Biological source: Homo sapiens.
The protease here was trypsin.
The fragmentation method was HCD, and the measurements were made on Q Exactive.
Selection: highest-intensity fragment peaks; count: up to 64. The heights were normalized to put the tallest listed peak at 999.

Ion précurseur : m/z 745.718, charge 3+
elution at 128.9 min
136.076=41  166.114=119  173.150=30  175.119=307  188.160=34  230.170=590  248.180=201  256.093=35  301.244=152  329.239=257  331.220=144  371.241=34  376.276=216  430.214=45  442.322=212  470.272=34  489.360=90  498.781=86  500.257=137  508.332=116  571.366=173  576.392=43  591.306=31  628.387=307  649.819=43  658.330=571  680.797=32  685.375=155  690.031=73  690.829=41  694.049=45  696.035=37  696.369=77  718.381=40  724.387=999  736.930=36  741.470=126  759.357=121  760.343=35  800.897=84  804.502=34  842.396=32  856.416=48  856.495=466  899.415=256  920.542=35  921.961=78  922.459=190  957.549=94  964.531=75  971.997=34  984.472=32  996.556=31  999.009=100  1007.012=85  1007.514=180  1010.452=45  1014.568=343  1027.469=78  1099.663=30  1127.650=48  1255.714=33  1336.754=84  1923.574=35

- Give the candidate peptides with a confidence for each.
  [TMT6plex]-VIEGLDTGLQGM[Oxidation]C[Carbamidomethyl]VGERR, secure

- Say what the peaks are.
  166.114 (y2++); 175.119 (y1); 230.170 (cleaved tag); 301.244 (a1); 329.239 (b1); 331.220 (y2); 442.322 (b2); 500.257 (y4-NH3); 571.366 (b3); 628.387 (b4); 724.387 (prec-CH4SO+++); 741.470 (b5); 759.357 (y6-NH3); 856.495 (b6); 957.549 (b7); 996.556 (b8-H2O); 1014.568 (b8); 1099.663 (a9); 1127.650 (b9); 1255.714 (b10)

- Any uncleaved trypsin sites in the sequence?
  1, C-terminal to R17.